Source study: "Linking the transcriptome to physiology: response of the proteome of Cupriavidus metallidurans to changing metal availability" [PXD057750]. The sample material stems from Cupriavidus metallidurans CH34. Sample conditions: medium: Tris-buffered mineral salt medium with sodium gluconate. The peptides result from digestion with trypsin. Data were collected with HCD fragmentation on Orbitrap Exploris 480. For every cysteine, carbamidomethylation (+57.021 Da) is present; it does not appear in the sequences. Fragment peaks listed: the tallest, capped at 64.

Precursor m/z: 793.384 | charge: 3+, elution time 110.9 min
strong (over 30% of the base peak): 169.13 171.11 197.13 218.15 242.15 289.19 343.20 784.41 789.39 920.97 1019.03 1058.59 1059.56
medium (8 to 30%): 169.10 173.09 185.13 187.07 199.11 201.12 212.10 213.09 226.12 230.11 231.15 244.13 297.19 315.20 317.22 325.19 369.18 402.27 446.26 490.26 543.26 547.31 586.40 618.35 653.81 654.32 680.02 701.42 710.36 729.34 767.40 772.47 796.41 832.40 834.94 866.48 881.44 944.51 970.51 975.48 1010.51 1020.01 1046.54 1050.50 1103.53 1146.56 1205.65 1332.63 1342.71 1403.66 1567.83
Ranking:
* KDVFPAMWAGESDGDADAIIAAK | 0.99
Modifications: none | Molecular formula: C105H160N26O35S | Calculated mass: 2377.1260 Da | Share of listed intensity explained: 30% | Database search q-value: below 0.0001 | Organism: Cupriavidus metallidurans | Neutral mass: 2377.130 Da
Annotated peaks:
y2: 218.15
y3: 289.19
y4: 402.27
y6: 586.40
y7: 701.42
y10: 944.51
y12: 1146.56
y14: 1332.63
y15: 1403.66
b2: 244.13
b3: 343.20
b4: 490.26
b7: 789.39
b8: 975.48
b10: 1103.53
y2-NH3: 201.12
b2-H2O: 226.12
b3-H2O: 325.19
b10-H2O++: 543.26
a3: 315.20
Likely also present: LGATPVGDTPQHFAQQIATEVAK (3+, m/z 793.75): b2 171.11, b3 242.15, y3 317.22, y4 446.26, y5 547.31, y11 1205.65, y12 1342.71, y14 1567.83